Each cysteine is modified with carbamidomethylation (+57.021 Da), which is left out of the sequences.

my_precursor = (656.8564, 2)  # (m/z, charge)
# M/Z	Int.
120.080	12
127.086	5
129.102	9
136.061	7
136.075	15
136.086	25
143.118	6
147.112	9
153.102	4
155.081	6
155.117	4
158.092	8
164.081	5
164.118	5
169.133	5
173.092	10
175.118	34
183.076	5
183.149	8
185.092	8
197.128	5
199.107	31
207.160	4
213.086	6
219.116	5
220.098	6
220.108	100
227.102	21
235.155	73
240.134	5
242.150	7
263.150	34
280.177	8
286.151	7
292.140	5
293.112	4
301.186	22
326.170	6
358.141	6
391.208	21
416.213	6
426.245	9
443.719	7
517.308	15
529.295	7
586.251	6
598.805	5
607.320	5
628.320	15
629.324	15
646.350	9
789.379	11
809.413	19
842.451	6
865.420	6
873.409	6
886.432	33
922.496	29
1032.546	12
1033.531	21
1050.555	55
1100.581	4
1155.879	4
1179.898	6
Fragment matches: 136.08 (immonium Y) | 158.09 (y1-NH3) | 175.12 (y1) | 235.16 (a2) | 242.15 (QL internal) | 263.15 (b2) | 286.15 (y2-NH3) | 293.11 (YE internal) | 391.21 (b3) | 517.31 (y4) | 629.32 (y5-NH3) | 646.35 (y5) | 809.41 (y6) | 922.50 (y7) | 1032.55 (y8-H2O) | 1033.53 (y8-NH3) | 1050.56 (y8)
Peptide candidates:
* (+26)-VHQLYETIQR, 0.70

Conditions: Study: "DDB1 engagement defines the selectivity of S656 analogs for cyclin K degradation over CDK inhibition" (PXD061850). Sample organism: Homo sapiens. enzyme=trypsin. Fragmentation: HCD; instrument: Q Exactive HF.